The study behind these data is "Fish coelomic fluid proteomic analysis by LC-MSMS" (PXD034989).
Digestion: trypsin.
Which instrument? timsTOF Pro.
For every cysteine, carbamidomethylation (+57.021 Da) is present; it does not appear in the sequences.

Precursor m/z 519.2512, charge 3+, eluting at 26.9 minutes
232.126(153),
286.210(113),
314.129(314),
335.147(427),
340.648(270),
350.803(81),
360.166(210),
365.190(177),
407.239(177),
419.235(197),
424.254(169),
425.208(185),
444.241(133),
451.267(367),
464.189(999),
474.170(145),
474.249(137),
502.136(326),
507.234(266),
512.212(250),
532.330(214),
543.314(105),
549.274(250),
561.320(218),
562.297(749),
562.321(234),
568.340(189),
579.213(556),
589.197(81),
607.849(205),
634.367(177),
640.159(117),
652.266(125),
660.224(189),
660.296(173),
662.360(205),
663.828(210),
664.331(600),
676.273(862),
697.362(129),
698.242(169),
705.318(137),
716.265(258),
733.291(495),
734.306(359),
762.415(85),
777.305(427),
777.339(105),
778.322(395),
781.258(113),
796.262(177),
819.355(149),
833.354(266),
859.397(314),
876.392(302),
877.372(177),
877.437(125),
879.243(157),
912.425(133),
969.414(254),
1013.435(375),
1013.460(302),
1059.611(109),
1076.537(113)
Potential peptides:
  TQTLVHVTPDECR, secure
Molecular formula: C64H106N20O23S; Monoisotopic mass: 1554.7460 Da; Precursor error: -9.2 ppm; Share of listed intensity explained: 33%; Cleavages seen: 9 of 12; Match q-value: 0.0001; Source protein: Coagulation factor X-like (prozb, A0A8C9ZCM0); Residues: 350-362; Order not shown by the fragments: T1-Q2, T3-L4, C12-R13
Annotation: {"y2+": 335.15, "y3+": 464.19, "y4+": 579.21, "y5+": 676.27, "y6+": 777.31, "y7+": 876.39, "y8+": 1013.44, "y8++": 507.23, "y11++": 663.83, "b4+": 444.24, "b5+": 543.31, "b3-NH3+": 314.13, "b6-H2O+": 662.36, "b7-NH3+": 762.42}